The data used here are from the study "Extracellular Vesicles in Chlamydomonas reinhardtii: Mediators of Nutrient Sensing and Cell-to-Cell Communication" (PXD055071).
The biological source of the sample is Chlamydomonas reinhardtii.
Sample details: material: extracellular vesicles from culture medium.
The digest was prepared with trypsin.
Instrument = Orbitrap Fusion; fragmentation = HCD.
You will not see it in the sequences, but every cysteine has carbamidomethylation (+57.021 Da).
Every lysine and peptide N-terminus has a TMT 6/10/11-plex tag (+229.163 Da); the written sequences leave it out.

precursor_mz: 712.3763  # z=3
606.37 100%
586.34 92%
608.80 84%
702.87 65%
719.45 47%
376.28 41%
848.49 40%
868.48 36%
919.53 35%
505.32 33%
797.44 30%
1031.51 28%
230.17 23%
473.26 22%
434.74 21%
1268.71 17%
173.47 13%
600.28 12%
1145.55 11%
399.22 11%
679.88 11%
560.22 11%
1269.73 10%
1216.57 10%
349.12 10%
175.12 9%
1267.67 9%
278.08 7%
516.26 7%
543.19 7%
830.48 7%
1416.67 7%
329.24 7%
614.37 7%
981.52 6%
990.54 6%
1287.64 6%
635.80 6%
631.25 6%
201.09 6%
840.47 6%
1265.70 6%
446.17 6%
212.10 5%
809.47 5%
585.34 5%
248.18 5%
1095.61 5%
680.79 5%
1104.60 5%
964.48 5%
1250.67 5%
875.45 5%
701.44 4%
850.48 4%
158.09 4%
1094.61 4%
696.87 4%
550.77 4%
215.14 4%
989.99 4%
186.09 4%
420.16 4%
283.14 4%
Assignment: QDLPNAM(diox)NAAEITEK
Conf.: 0.90
Formula: C84[13C]8H153N21[15N]2O32S
Theoretical neutral mass: 2134.0982 Da
Precursor error: +4.2 ppm
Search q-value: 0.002
Observed mass: 2134.107 Da
Matched peaks:
606.37 100% "y_3"
586.34 92% "b_3"
608.80 84% "?"
702.87 65% "?"
719.45 47% "y_4"
376.28 41% "y_1"
848.49 40% "y_5"
868.48 36% "b_6"
919.53 35% "y_6"
505.32 33% "y_2"
797.44 30% "b_5"
1031.51 28% "b_7"
230.17 23% "intact tag"
473.26 22% "b_2"
434.74 21% "?"
1268.71 17% "?"
173.47 13% "?"
600.28 12% "?"
1145.55 11% "b_8"
399.22 11% "?"
679.88 11% "?"
560.22 11% "internal PNAM(diox)N"
1269.73 10% "?"
1216.57 10% "b_9"
349.12 10% "internal NAM(diox)"
175.12 9% "?"
1267.67 9% "?"
278.08 7% "internal M(diox)N"
516.26 7% "?"
543.19 7% "?"
830.48 7% "y_5-H2O"
1416.67 7% "b_11"
329.24 7% "?"
614.37 7% "?"
981.52 6% "?"
990.54 6% "?"
1287.64 6% "?"
635.80 6% "?"
631.25 6% "internal PNAM(diox)NA"
201.09 6% "internal AE"
840.47 6% "?"
1265.70 6% "?"
446.17 6% "internal PNAM(diox)"
212.10 5% "internal PN"
809.47 5% "?"
585.34 5% "?"
248.18 5% "?"
1095.61 5% "?"
680.79 5% "?"
1104.60 5% "y_8"
964.48 5% "?"
1250.67 5% "?"
875.45 5% "?"
701.44 4% "y_4-H2O"
850.48 4% "?"
158.09 4% "internal NA-CO"
1094.61 4% "?"
696.87 4% "?"
550.77 4% "?"
215.14 4% "internal IT"
989.99 4% "?"
186.09 4% "internal NA"
420.16 4% "internal AM(diox)NA"
283.14 4% "internal PNA"